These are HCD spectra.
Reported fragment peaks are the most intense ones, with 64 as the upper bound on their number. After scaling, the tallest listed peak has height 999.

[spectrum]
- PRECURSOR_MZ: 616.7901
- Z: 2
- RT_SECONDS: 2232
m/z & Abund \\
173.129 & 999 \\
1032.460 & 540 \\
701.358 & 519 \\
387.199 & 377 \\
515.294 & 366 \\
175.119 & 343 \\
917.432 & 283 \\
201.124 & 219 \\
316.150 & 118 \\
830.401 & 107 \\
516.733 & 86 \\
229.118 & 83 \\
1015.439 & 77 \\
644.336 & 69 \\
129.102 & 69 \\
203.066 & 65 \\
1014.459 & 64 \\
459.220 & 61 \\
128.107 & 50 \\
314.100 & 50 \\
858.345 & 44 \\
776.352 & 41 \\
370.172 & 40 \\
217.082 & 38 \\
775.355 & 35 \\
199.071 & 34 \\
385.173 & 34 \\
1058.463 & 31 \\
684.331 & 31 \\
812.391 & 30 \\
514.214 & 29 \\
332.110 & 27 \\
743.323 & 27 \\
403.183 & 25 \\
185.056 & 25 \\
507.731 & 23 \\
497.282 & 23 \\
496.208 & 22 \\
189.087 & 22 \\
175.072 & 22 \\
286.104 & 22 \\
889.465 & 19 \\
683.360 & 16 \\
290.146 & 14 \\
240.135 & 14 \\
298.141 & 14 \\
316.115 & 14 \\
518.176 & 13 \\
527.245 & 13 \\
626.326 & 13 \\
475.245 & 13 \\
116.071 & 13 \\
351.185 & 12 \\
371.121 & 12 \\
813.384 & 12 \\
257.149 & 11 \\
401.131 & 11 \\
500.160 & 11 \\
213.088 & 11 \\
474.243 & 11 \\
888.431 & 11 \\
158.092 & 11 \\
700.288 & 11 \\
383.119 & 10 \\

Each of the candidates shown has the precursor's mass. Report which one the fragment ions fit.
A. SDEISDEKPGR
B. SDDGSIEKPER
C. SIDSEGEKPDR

C, sequence SIDSEGEKPDR.

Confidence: 0.99
Interpreted peaks: a2 173.129, y9 1032.460, y6 701.358, y3 387.199, y4 515.294, y1 175.119, y8 917.432, b2 201.124, b3 316.150, y7 830.401, y9(2+) 516.733, internal ID 229.118, y9-NH3 1015.439, y5 644.336, internal DS 203.066, y9-H2O 1014.459, y8(2+) 459.220, internal DSE-H2O 314.100, y3-NH3 370.172, internal SE 217.082, internal SE-H2O 199.071, b4-H2O 385.173, b10 1058.463, y6-NH3 684.331, y7-H2O 812.391, b5-H2O 514.214, internal DSE 332.110, b4 403.183, internal DS-H2O 185.056, y9-H2O(2+) 507.731, y4-H2O 497.282, internal SE-CO 189.087, internal DS-CO 175.072, y2 290.146, b3-H2O 298.141, internal EGE 316.115, y5-H2O 626.326, y6(2+) 351.185, internal PD 213.088, y1-NH3 158.092